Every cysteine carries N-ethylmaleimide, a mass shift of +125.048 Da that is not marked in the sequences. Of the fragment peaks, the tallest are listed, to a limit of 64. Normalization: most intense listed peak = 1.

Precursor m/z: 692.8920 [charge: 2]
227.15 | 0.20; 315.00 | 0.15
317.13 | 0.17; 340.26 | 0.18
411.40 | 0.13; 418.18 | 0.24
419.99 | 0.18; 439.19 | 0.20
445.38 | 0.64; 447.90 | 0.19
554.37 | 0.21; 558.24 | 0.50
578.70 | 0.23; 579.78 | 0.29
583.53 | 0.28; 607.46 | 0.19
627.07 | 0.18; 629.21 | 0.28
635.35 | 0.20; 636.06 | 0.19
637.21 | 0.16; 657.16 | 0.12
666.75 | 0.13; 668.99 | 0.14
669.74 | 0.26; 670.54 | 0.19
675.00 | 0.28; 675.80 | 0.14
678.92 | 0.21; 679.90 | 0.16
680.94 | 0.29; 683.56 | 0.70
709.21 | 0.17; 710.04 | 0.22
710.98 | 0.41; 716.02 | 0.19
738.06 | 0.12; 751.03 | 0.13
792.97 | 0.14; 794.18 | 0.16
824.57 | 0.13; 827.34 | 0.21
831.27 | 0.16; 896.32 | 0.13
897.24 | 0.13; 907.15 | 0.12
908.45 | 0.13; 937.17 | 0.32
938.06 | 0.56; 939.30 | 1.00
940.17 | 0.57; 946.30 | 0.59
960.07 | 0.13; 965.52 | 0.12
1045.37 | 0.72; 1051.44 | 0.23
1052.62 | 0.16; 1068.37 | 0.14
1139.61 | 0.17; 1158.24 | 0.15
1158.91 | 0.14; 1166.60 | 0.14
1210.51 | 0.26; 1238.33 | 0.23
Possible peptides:
* ILIVDDSAIQAAR: very strong
Calculated monoisotopic mass: 1383.7722 Da
Bond coverage: 9 of 12
Measured neutral mass: 1383.769 Da
Order not fixed by the main ion series: D6-S7, I9-Q10
Peak assignments: 227.15 -> b2, 317.13 -> y3, 340.26 -> b3, 439.19 -> b4, 554.37 -> b5, 558.24 -> y5, 579.78 -> y11^2+, 629.21 -> y6, 683.56 -> precursor-18^2+, 827.34 -> b8, 831.27 -> y8, 946.30 -> y9, 1045.37 -> y10, 1051.44 -> b10-17, 1052.62 -> b10-17 13C, 1068.37 -> b10, 1139.61 -> b11, 1210.51 -> b12

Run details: The digestion used trypsin. Measured on Orbitrap Fusion Lumos (CID). Fragment tolerance: 0.5 m/z.